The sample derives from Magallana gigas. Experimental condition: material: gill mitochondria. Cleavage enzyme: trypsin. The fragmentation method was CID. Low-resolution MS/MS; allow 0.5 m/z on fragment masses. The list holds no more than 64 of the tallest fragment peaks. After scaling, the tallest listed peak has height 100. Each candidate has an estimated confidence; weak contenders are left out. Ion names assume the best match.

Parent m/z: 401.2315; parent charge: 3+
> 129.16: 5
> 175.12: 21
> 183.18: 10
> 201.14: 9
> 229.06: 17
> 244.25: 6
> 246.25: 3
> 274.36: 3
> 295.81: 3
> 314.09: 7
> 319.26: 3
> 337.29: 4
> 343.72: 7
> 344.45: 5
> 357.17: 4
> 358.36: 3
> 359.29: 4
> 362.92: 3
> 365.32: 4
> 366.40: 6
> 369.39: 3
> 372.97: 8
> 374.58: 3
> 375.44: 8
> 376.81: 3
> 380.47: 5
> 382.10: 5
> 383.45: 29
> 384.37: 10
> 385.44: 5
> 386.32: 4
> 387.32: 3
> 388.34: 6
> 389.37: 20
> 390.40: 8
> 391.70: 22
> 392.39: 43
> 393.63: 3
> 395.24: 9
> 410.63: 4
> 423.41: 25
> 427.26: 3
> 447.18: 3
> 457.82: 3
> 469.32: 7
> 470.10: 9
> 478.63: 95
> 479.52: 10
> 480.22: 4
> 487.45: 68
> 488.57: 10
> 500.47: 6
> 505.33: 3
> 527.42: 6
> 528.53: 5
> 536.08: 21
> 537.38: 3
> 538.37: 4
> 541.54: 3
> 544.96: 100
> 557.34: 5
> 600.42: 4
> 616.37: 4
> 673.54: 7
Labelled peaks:
ion	m/z
y2	246.25
y3	359.29
y5	616.37
y6²⁺	372.97
y7²⁺	423.41
y9²⁺	544.96
b2	229.06
b3	357.17
b8²⁺	478.63
a2	201.14
y4 or y8²⁺	487.45
parent-H2O³⁺	395.24
Match: LDQTKEQLVK (confidence 0.99)
Modified residues: none | Precursor mass error: +1.1 ppm | Intensity explained: 47% | Cleavages seen: 7 of 9 | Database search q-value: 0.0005 | Order taken from the database: E6-Q7, V9-K10